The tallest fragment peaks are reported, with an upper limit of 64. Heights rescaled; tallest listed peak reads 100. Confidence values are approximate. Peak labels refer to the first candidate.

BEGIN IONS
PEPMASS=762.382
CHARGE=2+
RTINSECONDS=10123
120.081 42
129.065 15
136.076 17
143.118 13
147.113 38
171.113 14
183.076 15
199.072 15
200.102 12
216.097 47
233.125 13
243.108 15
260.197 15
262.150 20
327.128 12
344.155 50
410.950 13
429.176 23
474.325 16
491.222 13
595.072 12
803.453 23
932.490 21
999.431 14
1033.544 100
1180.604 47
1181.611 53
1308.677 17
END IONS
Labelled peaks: F immonium at 120.08, y1 at 147.11, b2-NH3 at 199.07, b2 at 216.10, int NQ at 243.11, y2 at 260.20, b3-NH3 at 327.13, b3 at 344.16, y4 at 474.33, b4 at 491.22, y7 at 803.45, y8 at 932.49, y9 at 1033.54, y10 at 1180.60, y10 isotope at 1181.61, y11 at 1308.68
Plausible peptides:
1. TNQFTEEAETLLK	0.99
Formula: C66H106N16O25
Matched intensity: 74%
Backbone bonds with an ion: 8 of 12
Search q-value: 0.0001
Order taken from the database: T1-N2, E7-E9, T10-L11

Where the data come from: The sample: organism: Thalassiosira pseudonana; strain: CCMP1335; material: whole cells; treatment: zinc added (no cobalt); time: log phase; medium: EDTA-buffered trace metal seawater medium. The sample was digested using trypsin. Instrument = Q Exactive.